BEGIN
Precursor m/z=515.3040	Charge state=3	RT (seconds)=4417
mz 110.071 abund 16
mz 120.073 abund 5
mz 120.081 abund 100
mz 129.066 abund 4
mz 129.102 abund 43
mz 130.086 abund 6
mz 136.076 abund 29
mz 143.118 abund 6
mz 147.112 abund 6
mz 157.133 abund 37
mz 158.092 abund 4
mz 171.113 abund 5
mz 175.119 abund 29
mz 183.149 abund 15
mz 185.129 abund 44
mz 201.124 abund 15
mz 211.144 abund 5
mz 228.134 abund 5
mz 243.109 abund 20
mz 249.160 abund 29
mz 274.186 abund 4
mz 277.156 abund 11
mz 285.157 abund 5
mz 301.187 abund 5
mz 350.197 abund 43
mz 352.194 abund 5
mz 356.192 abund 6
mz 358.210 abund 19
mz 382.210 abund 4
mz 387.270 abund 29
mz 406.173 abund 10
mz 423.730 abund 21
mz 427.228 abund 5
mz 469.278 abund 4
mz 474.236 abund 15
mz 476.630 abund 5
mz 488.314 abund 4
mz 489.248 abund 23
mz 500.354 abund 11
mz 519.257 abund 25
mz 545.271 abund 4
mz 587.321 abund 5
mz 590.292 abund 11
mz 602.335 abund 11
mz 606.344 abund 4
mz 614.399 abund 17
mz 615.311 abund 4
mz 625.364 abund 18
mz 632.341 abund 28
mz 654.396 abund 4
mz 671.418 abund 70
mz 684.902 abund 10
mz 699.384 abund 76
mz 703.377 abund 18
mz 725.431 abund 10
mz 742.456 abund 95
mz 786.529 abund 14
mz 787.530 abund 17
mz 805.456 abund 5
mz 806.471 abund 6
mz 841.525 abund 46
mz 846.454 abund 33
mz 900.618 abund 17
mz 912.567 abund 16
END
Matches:
1. LYGGQLAVAGNIIVR: 0.99
Modified residues: none; Mass error: +1.3 ppm; Explained intensity: 43%; Bond coverage: 11 of 14; From protein: Large ribosomal subunit protein bL27 (rpmA, A1B9H4); Residues: 25-39; Species: Paracoccus denitrificans; Measured neutral mass: 1542.890 Da
Peak assignments:
742.46: y7
671.42: y6
841.53: y8
249.16: a2
175.12: y1
136.08: imm Y
387.27: y3
632.34: b6
519.26: b5
243.11: GGQ internal
703.38: b7
614.40: y5
912.57: y9
277.16: b2
500.35: y4
406.17: YGGQ internal
725.43: y7-17
356.19: GGQL internal
285.16: GNI internal
228.13: VAG internal
274.19: y2
615.31: b6-17
158.09: y1-17
654.40: y6-17

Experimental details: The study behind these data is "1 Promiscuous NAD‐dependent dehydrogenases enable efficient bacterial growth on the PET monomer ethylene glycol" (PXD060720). The sample was sourced from Paracoccus denitrificans SD1. Sample details: material: cells. The peptides result from digestion with trypsin. Mass spectrometer Orbitrap Exploris 480, fragmentation HCD.